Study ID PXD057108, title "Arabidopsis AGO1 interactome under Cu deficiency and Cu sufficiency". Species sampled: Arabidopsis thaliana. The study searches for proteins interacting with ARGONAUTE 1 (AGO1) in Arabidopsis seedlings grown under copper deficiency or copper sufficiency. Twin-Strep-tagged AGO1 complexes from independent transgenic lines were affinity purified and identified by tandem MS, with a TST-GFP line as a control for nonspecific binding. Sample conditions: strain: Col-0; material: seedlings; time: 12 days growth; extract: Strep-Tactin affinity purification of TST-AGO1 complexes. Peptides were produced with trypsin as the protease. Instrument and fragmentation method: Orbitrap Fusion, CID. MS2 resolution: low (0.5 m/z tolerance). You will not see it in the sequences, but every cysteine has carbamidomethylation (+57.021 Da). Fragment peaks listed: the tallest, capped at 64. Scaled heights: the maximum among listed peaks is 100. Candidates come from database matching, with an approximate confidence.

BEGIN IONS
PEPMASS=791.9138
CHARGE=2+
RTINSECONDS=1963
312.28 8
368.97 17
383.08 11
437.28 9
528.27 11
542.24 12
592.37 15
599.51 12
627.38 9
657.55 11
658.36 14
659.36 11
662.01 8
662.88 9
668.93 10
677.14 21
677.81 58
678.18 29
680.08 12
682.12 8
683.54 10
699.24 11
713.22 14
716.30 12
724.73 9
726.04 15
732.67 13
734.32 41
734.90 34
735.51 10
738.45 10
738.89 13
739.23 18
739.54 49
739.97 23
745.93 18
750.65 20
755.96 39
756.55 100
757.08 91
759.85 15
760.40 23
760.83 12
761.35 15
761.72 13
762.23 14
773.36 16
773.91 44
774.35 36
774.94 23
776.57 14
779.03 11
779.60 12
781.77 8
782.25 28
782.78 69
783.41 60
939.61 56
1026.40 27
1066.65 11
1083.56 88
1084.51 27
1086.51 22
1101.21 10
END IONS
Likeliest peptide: DLTAVGSPENAPAKGR
Confidence: 0.99
Mods: none
Molecular formula: C66H111N21O24
Monoisotopic mass: 1581.8111 Da
Mass error: +1.2 ppm
Bonds covered: 8 of 15
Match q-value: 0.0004
Precursor neutral mass: 1581.813 Da
Marked peaks: 528.27 (y_5); 599.51 (y_6); 713.22 (y_7); 939.61 (y_9); 1026.40 (y_10); 1083.56 (y_11); 542.24 (y_11++); 677.81 (y_14++); 734.32 (y_15++); 312.28 (b_3-H2O); 383.08 (b_4-H2O); 782.78 (prec-H2O++); 1084.51 (y_11 isotope)